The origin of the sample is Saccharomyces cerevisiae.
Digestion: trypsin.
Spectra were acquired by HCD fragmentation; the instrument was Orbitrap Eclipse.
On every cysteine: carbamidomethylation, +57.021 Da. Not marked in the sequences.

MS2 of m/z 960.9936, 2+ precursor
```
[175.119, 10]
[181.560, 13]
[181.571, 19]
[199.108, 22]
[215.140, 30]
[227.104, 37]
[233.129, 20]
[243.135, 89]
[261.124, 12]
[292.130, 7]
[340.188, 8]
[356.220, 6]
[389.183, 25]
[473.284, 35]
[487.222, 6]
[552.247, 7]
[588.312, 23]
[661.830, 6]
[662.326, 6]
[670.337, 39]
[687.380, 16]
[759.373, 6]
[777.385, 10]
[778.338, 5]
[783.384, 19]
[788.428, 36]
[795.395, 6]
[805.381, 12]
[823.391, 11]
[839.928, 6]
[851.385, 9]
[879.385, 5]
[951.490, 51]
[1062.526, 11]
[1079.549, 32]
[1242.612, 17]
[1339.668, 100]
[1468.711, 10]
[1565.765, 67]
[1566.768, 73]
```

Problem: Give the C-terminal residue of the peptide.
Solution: Arginine (R).

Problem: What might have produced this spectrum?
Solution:
- IEIPEPYQYTVDQK(+42.01)R - high, 99%

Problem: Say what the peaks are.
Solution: 1339.668 is y10, 243.135 is b2, 1566.768 is y12 isotope, 1565.765 is y12, 951.490 is y7, 670.337 is y10^2+, 227.104 is int. PE, 788.428 is y6, 473.284 is y3, 1079.549 is y8, 215.140 is a2, 389.183 is int. PYQ, 588.312 is y4, 199.108 is int. PE-CO, 233.129 is int. PY-CO, 783.384 is y12^2+, 1242.612 is y9, 687.380 is y5, 261.124 is int. PY, 1062.526 is y8-NH3, 175.119 is y1, 1468.711 is y11, 340.188 is int. EIP, 292.130 is int. YQ, 552.247 is int. PYQY, 356.220 is b3, 839.928 is y13^2+, 487.222 is int. PEPY, 662.326 is y10-NH3^2+ isotope, 661.830 is y10-NH3^2+, 778.338 is int. PEPYQY

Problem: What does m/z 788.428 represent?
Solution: Assignment for m/z 788.428: y6, i.e. the last 6 residues (TVDQKR), charge 1+.

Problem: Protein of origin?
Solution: 2-oxoglutarate dehydrogenase, mitochondrial (KGD1, P20967), residues 232 to 246.

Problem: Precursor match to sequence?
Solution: By calculation the m/z is 960.9887, which means an error of +5.1 ppm.